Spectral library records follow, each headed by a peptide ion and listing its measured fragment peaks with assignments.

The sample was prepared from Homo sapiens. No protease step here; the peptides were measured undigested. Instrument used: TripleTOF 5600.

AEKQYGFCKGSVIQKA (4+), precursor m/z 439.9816
[1756.903:1000] (p)
[1755.723:115]
[1754.886:212]
[1754.876:181]
[1754.254:23]
[1667.850:73] (b15)
[1655.812:159]
[1655.789:43]
[1567.708:17]
[1556.788:62] (y14)
[1411.652:42] (b13)
[1373.675:30]
[1356.626:19]
[1351.708:22]
[1316.695:35]
[1316.326:67]
[1298.661:56]
[1298.610:94] (b12)
[1243.566:32]
[1199.555:41] (b11)
[1163.398:30]
[1137.629:127] (y11)
[1137.560:96]
[1112.534:17] (b10)
[1080.602:67] (y10)
[1080.568:71]
[1027.536:29]
[949.446:37]
[933.545:41] (y9)
[933.489:54]
[920.484:36]
[920.459:20]
[842.397:16]
[842.387:16]
[824.362:16] (b7)
[792.439:26]
[735.371:47]
[734.403:16]
[713.362:16]
[706.391:21]
[702.444:15]
[679.336:18]
[679.308:23]
[677.327:22] (b6)
[651.349:20]
[651.314:20]
[649.811:93] (b12^2+)
[649.342:33]
[592.309:16]
[592.300:49]
[562.625:35] (y15^3+)
[556.634:27] (b15^3+)
[531.322:19]
[519.938:30]
[519.615:92] (y14^3+)
[513.936:19] (b14^3+)
[513.293:22]
[493.213:19]
[483.285:15]
[479.264:148]
[477.349:30]
[459.290:113] (y4)
[457.248:49]
[457.237:38] (b4)
[457.225:45]
[420.221:23] (internal KQY)
[389.219:30]
[386.206:28] (internal EKQ)
[386.197:23]
[368.199:18]
[353.217:18]
[349.157:27]
[346.212:122] (y3)
[329.181:118] (b3)
[328.200:72] (y3-H2O)
[311.169:26] (b3-H2O)
[296.672:21]
[293.222:18]
[288.142:26]
[271.166:18] (y5-NH3^2+)
[252.168:17]
[247.133:25]
[242.158:21]
[239.151:108]
[235.083:16]
[232.114:16]
[230.148:36] (y4^2+)
[222.122:62]
[218.149:116] (y2)
[212.104:20]
[205.097:65]
[201.121:68] (y2-NH3)
[201.094:18] (b2)
[173.093:72] (a2)
[155.079:43]
[153.102:18]
[136.076:107] (imm Y)
[129.103:317]
[120.080:87] (imm F)
[110.078:22]
Certainty: 99%

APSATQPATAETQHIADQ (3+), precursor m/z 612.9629
[1835.952:270]
[1835.398:378]
[1755.828:159]
[1747.884:158]
[1690.810:530] (b17)
[1689.767:251]
[1671.748:447]
[1649.835:416]
[1575.805:658]
[1575.778:208] (b16)
[1575.755:407]
[1486.704:201] (b15-H2O)
[1391.648:337] (b14)
[1263.600:324] (y12-H2O)
[1245.597:152]
[1135.570:325]
[1135.525:154]
[1117.552:174]
[1117.442:151]
[1113.577:150]
[1113.552:174]
[1113.537:308]
[1113.528:221] (y10)
[1113.495:304]
[1025.503:168] (b11)
[1020.486:257]
[1012.468:423] (y9)
[969.459:290]
[967.440:165]
[967.428:165]
[949.464:185]
[941.431:454] (y8)
[941.420:164]
[941.406:168]
[923.440:248] (y8-H2O)
[923.384:162]
[896.443:450] (b10)
[878.432:317] (b10-H2O)
[852.413:162]
[845.933:158]
[845.923:241]
[845.889:207] (b17^2+)
[845.882:201]
[837.389:268] (b17-NH3^2+)
[825.402:222] (b9)
[819.397:199]
[812.407:195]
[812.388:433] (y7)
[807.398:434] (b9-H2O)
[807.387:373]
[807.366:245]
[781.367:212]
[732.319:291]
[724.364:188] (b8)
[680.346:368]
[666.291:147]
[653.342:183] (b7)
[609.284:184]
[606.962:478] (p-H2O^3+)
[583.267:233] (y5)
[567.256:227]
[556.304:328]
[556.293:141]
[556.287:574]
[556.274:461] (b6)
[556.265:1000]
[556.248:250]
[538.276:238]
[538.267:489]
[538.257:589] (b6-H2O)
[480.264:289]
[478.226:174]
[478.214:174]
[475.235:170]
[450.216:172]
[439.728:142]
[428.215:137] (b5)
[428.207:208]
[367.179:271]
[367.169:165] (internal TQH)
[339.173:227]
[339.153:231]
[327.166:265] (b4)
[284.128:184]
[270.149:221] (internal PAT)
[262.109:188]
[262.101:219] (y2)
[262.094:250]
[256.127:179] (b3)
[256.112:135]
[252.138:142] (internal PAT-H2O)
[249.101:174]
[245.077:180] (y2-NH3)
[185.098:167]
[185.054:167]
[147.079:188] (y1)
[147.072:255]
[141.107:191] (a2)
[110.074:216]
[110.070:216] (imm H)
Certainty: 98%

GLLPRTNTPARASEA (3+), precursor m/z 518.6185
[2254.298:56]
[1741.767:21]
[1719.843:33]
[1567.792:33]
[1552.919:96]
[1552.819:516]
[1552.770:305]
[1552.737:467]
[1552.693:274]
[1535.815:112]
[1479.860:44]
[1464.811:95] (b14)
[1401.550:75]
[1383.785:247]
[1383.762:392] (y13)
[1365.768:99]
[1365.707:121] (y13-H2O)
[1270.716:428]
[1270.671:1000] (y12)
[1252.681:81]
[1252.642:223] (y12-H2O)
[1207.593:86]
[1192.488:21]
[1181.595:78]
[1175.509:21]
[1156.565:35] (y11-NH3)
[1156.553:21]
[1112.568:21]
[1105.454:21]
[1064.448:21]
[1035.970:90]
[1035.583:182]
[1035.441:55]
[1017.544:20]
[1017.505:83] (y10)
[1017.471:39]
[985.930:61]
[937.437:30]
[933.430:47]
[916.456:38]
[916.444:30] (y9)
[903.440:68]
[863.403:21]
[853.519:46]
[853.494:72] (b8)
[853.473:26]
[849.488:21]
[825.466:36]
[804.368:20]
[802.418:30] (y8)
[752.463:37] (b7)
[701.402:31]
[701.394:44]
[701.373:302]
[701.356:433] (y7)
[701.346:395]
[701.328:182]
[692.897:31]
[692.372:403] (y13^2+)
[692.360:287]
[636.358:49]
[636.320:79] (y12^2+ 13C)
[635.828:957] (y12^2+)
[627.340:65] (y12-NH3^2+)
[625.283:46]
[604.291:36] (y6)
[570.305:76] (internal PRTNT)
[570.289:63]
[512.626:41]
[512.618:41] (p-H2O^3+)
[512.594:35]
[493.478:35]
[487.258:23]
[469.246:38] (internal PRTN)
[441.212:22]
[430.224:34]
[429.200:22]
[416.228:22]
[413.250:28]
[401.166:22]
[387.253:22]
[375.147:22]
[313.184:21]
[308.172:27]
[284.202:97]
[284.194:124] (b3)
[254.168:24]
[254.147:24]
[239.174:55]
[237.137:23]
[221.096:29]
[205.093:29]
[188.067:40]
[171.113:85] (b2)
[171.106:72]
[143.126:60]
[143.118:183] (a2)
[143.109:49]
[129.101:65]
[110.076:26]
Certainty: 99%

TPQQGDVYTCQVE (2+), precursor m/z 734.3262
[2140.110:262]
[1482.559:120]
[1453.583:119]
[1418.642:117]
[1412.606:117]
[1320.626:229] (b12)
[1253.572:224]
[1221.506:888] (b11)
[1220.617:222]
[1217.528:333]
[1110.512:322]
[1093.490:427] (b10)
[1086.532:213]
[1064.493:317]
[1033.439:209]
[1019.515:162]
[1017.483:208]
[990.458:620] (b9)
[972.500:308]
[914.332:335]
[901.324:191]
[889.393:1000] (b8)
[872.356:298] (b8-NH3)
[808.836:195]
[785.384:193]
[767.382:288]
[749.348:191]
[745.368:191]
[731.285:474]
[726.361:946] (b7)
[716.321:189]
[712.278:188]
[708.319:280] (b7-H2O)
[707.380:188]
[705.300:188]
[700.380:188]
[698.352:281] (a7)
[661.246:277]
[653.303:250]
[627.274:640] (b6)
[625.314:245]
[623.212:274]
[616.246:182]
[611.157:182]
[609.352:182]
[608.261:181]
[603.313:181]
[602.262:181]
[595.277:361]
[582.231:180]
[571.305:269]
[563.211:178]
[555.751:178]
[548.240:177]
[546.752:177]
[545.204:230]
[538.219:177]
[526.234:264] (internal PQQGD)
[499.213:222]
[483.220:219]
[479.124:173]
[463.131:172]
[453.192:333]
[451.244:171]
[450.162:129]
[449.169:221]
[432.197:170] (internal TCQV)
[429.202:170]
[412.146:253]
[409.136:252]
[388.183:167]
[383.191:167]
[367.135:205]
[363.232:165]
[359.183:165]
[357.182:247] (y3-H2O)
[333.126:245] (internal TCQ)
[327.157:163] (b3)
[296.111:187]
[292.116:161]
[285.110:160]
[284.166:408]
[283.123:160]
[274.110:239]
[272.122:159] (internal GDV)
[270.103:239]
[247.126:394] (y2)
[245.120:157]
[243.107:157]
[241.058:157]
[227.135:156]
[217.175:156]
[204.078:155]
[183.085:153]
[170.054:152]
[167.032:152]
[157.095:228]
[138.058:376]
[110.072:149]
[101.069:148] (imm Q)
Certainty: 99%

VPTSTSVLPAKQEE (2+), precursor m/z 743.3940
[1386.755:70] (y13)
[1371.743:119]
[1367.618:119]
[1289.694:91]
[1289.668:68]
[1289.656:116] (y12)
[1289.636:209]
[1271.638:104] (y12-H2O)
[1188.598:156] (y11)
[1188.578:66]
[1109.591:69]
[1109.530:260]
[1101.617:64]
[1101.607:106]
[1101.584:64] (y10)
[1073.541:105]
[1000.556:61]
[1000.513:189] (y9)
[953.549:81]
[953.520:92] (b10)
[913.490:79] (y8)
[853.467:57]
[825.498:56]
[814.466:76]
[814.448:137]
[814.434:215] (y7)
[814.422:154]
[814.411:156]
[814.396:137]
[796.437:54] (y7-H2O)
[785.455:132]
[785.448:77]
[785.433:96] (b8)
[785.425:96]
[785.415:134]
[785.404:77]
[767.422:77] (b8-H2O)
[734.387:94] (p-H2O^2+)
[713.337:55]
[701.376:222]
[701.369:316]
[701.357:1000]
[701.345:686] (y6)
[701.323:446]
[701.314:204]
[693.862:205] (y13^2+)
[686.367:72]
[686.340:72]
[684.861:90] (y13-H2O^2+)
[683.332:188] (y6-H2O)
[672.381:90]
[672.363:92]
[672.356:92] (b7)
[672.349:74]
[654.357:91] (b7-H2O)
[654.328:89]
[650.360:71]
[650.343:71]
[571.268:52]
[554.317:119]
[554.310:96]
[554.294:166] (internal PAKQE)
[554.283:143]
[538.320:52]
[537.268:53]
[537.255:69]
[533.264:69]
[533.257:189] (y4)
[517.181:152]
[515.221:119]
[497.225:63]
[468.252:85] (b5-H2O)
[466.265:64]
[456.215:85]
[440.222:82]
[425.240:151]
[407.245:134]
[399.272:81]
[397.220:96]
[387.158:175] (y3-H2O)
[387.144:96]
[369.186:62]
[369.171:164]
[367.202:109] (b4-H2O)
[361.201:56]
[351.168:108]
[337.190:61]
[297.207:70]
[297.194:196] (internal PAK)
[297.187:302]
[293.158:54]
[272.127:51]
[268.129:74]
[258.101:137]
[257.159:74]
[241.085:67]
[199.100:79]
[169.131:98] (a2)
[129.101:104]
[101.075:57]
Certainty: 99%